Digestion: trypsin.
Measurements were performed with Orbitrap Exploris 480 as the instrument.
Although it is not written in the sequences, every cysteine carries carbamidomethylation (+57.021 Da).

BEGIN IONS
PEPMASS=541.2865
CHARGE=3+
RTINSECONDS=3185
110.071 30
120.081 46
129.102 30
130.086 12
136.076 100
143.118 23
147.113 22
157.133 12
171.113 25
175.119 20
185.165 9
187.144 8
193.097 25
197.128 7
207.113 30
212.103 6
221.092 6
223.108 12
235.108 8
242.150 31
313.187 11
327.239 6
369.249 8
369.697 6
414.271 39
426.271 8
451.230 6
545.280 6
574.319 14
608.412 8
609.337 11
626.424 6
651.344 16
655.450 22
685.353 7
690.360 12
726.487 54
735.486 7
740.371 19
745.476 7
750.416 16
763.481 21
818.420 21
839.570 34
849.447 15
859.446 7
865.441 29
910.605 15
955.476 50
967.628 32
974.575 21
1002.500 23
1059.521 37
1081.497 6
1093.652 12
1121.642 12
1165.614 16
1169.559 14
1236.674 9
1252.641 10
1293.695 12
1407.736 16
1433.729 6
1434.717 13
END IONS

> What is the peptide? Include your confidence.
GLQASPIHQCLLER, 0.99

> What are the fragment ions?
175.119 y1 | 690.360 y5 | 818.420 y6 | 955.476 y7 | 1165.614 y9 | 1252.641 y10 | 171.113 b2 | 1433.729 y12-H2O | 1434.717 y12-NH3 | 143.118 a2 | 313.187 internal LQA | 110.071 imm H
Likely co-fragmented peptide: LGALAIKPGLK (2+), giving 147.113 y1 | 242.150 b3 | 414.271 y4 | 426.271 b5 | 655.450 y6 | 726.487 y7 | 839.570 y8 | 910.605 y9 | 967.628 y10